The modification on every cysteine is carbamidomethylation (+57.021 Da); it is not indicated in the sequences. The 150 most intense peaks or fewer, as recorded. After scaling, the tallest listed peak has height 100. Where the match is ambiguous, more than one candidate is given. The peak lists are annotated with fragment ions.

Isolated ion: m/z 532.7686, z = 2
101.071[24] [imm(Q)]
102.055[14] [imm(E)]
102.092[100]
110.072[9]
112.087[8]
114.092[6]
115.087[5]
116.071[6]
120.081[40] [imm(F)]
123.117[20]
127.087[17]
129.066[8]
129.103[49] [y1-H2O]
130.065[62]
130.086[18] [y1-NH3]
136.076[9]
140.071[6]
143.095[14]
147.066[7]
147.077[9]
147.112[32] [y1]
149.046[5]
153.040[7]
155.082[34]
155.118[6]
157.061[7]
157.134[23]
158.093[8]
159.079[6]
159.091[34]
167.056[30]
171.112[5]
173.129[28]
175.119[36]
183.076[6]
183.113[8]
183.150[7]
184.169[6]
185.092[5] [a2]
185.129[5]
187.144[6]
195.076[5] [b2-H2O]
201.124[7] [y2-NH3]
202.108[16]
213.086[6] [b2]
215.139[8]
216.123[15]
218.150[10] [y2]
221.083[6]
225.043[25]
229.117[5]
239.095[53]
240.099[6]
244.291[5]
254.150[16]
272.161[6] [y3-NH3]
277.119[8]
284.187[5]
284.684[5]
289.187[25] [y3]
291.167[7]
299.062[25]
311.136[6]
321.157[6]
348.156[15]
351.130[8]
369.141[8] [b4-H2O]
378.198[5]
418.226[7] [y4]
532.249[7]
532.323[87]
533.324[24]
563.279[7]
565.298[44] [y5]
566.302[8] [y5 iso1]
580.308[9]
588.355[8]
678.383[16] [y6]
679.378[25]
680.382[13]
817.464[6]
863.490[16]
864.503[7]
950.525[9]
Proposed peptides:
  [Gln->pyro-Glu]-QTSSIFEAAK, probability 0.99
Matched intensity: 24%; Bond coverage: 7 of 9; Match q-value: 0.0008; Protein match: Patatin-like phospholipase domain-containing protein 6 (PNPLA6, Q8IY17); Position in protein: 500-509; Species: Homo sapiens; Measured neutral mass: 1063.523 Da

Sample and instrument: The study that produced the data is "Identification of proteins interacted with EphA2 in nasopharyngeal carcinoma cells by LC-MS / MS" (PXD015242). In terms of species, the sample is from Homo sapiens. Proteins were subjected to digestion with trypsin. Tandem mass spectra were obtained on Q Exactive by means of HCD fragmentation.